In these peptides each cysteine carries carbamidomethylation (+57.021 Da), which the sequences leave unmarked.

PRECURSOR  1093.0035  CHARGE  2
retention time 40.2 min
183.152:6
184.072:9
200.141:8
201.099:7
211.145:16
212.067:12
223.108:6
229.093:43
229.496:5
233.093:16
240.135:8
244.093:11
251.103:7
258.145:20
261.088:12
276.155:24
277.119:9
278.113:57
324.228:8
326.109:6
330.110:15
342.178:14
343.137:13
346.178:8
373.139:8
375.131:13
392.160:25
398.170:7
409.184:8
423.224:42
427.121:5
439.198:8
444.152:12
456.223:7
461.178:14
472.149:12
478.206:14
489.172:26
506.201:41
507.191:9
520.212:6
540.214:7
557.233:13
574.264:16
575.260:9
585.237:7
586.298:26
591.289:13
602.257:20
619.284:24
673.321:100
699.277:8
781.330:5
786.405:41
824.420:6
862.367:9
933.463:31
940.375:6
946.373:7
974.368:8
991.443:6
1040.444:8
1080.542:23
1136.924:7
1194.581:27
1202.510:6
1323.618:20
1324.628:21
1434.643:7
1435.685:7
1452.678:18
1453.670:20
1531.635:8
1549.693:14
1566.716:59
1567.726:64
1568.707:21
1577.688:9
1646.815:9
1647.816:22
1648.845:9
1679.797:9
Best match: YNNNINEENFFISYFEK
P(correct): 0.99
Mods: none; Molecular formula: C101H137N23O32; Theoretical neutral mass: 2183.9800 Da; Cleavages seen: 13 of 16; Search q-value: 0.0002; Precursor neutral mass: 2183.992 Da; Residues the ladder does not order: Y1-N2, S13-Y14, E16-K17
Fragment annotation: internal NN-28 (201.099) | internal SY-28 (223.108) | internal NN (229.093) | internal SY-18 (233.093) | internal NE (244.093) | internal SY (251.103) | y2-18 (258.145) | b2-17 (261.088) | y2 (276.155) | internal FE (277.119) | b2 (278.113) | internal NNI (342.178) | internal NNN (343.137) | b3-17 (375.131) | b3 (392.160) | internal SYF (398.170) | internal NFF (409.184) | y3 (423.224) | internal NNNI (456.223) | a4 (478.206) | b4-17 (489.172) | b4 (506.201) | a5 (591.289) | b5-17 (602.257) | b5 (619.284) | y5 (673.321) | y6 (786.405) | b7 (862.367) | y7 (933.463) | y8 (1080.542) | y9 (1194.581) | y10 (1323.618) | y10 M+1 (1324.628) | y11-18 (1434.643) | y11 (1452.678) | y11 M+1 (1453.670) | y12-17 (1549.693) | y12 (1566.716) | y12 M+1 (1567.726) | y13 (1679.797)

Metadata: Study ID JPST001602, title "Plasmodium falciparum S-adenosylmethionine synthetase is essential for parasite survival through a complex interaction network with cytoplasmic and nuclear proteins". The sample: organism: Plasmodium falciparum; strain: NF54; extract: streptavidin pull-down of biotinylated proteins; method: nanoLC-MS/MS Orbitrap Exploris 480 DDA positive mode. Cleavage enzyme: trypsin. Fragmentation method: HCD.